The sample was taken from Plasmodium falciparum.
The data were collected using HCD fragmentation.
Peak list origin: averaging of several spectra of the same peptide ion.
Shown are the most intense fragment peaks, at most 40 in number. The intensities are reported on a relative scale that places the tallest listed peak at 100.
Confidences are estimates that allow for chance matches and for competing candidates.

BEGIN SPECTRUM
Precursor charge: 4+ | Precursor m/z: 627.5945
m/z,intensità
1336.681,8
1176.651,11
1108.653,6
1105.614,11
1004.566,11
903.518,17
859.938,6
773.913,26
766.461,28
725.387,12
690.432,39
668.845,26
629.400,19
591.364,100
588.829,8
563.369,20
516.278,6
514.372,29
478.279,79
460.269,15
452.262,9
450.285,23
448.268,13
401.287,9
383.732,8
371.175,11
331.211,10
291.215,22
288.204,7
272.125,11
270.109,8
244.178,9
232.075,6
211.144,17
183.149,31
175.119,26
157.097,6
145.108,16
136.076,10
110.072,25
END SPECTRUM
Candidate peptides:
* [iTRAQ4plex]-VSFLVVGDPLC[Carbamidomethyl]ATTHHDIILR (0.99)
Chemical formula: C110[13C]3H183N30[15N]O31S
Cleavages seen: 19 of 20
Residues whose order the peaks leave open: G7-D8
Identified fragments: 110.072 -> imm H, 145.108 -> intact tag, 157.097 -> int VG, 175.119 -> y1, 183.149 -> int PL-CO, 211.144 -> int PL, 232.075 -> int C[Carbamidomethyl]A, 244.178 -> b1, 270.109 -> int GDP, 272.125 -> int VGD, 288.204 -> y2, 331.211 -> b2, 371.175 -> int PLC[Carbamidomethyl], 383.732 -> y6 2+, 401.287 -> y3, 450.285 -> a3, 452.262 -> y7 2+, 460.269 -> b3-H2O, 478.279 -> b3, 514.372 -> y4, 516.278 -> y13 3+, 563.369 -> a4, 588.829 -> y10 2+, 591.364 -> b4, 629.400 -> y5, 668.845 -> y11 2+, 690.432 -> b5, 725.387 -> y12 2+, 766.461 -> y6, 773.913 -> y13 2+, 859.938 -> y15 2+, 903.518 -> y7, 1004.566 -> y8, 1105.614 -> y9, 1176.651 -> y10, 1336.681 -> y11